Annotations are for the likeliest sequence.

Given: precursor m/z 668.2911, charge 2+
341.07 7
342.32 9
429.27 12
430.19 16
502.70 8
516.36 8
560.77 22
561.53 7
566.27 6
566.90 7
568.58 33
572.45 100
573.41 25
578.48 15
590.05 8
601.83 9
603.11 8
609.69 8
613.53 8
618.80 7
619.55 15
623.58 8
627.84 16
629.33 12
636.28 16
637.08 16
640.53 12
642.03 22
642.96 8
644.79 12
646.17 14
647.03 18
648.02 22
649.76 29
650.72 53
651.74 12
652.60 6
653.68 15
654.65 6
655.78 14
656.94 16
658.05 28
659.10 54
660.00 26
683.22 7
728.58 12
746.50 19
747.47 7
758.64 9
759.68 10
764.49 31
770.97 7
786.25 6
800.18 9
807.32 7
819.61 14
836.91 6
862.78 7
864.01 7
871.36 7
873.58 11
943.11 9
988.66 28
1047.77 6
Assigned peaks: 572.45 is y6, 758.64 is y8 +SV, 873.58 is y9 +D, 988.66 is y10 +D, 568.58 is y11++ +M(ox), 578.48 is b5, 764.49 is b7 +SV, 342.32 is y4-H2O, 746.50 is b7-H2O, 659.10 is precursor-H2O++, 573.41 is y6 isotope, 747.47 is b7-H2O isotope
Putative peptide: AEM(ox)DDSVPDAAAK, probability 99%
PTMs: oxidation on M3 | Precursor mass error: +1.2 ppm | Backbone bonds with an ion: 5 of 12 | Precursor neutral mass: 1334.568 Da | Order taken from the database: A1-E2, S6-V7, P8-K13

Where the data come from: The sample derives from Selaginella moellendorffii. Sample details: run type: fraction series; material: green tissue; extract: native protein extract, size exclusion chromatography; fraction: SEC fraction 30. Cleavage enzyme: trypsin. MS instrument: Orbitrap Fusion Lumos. Fragment m/z values are accurate only to about 0.5.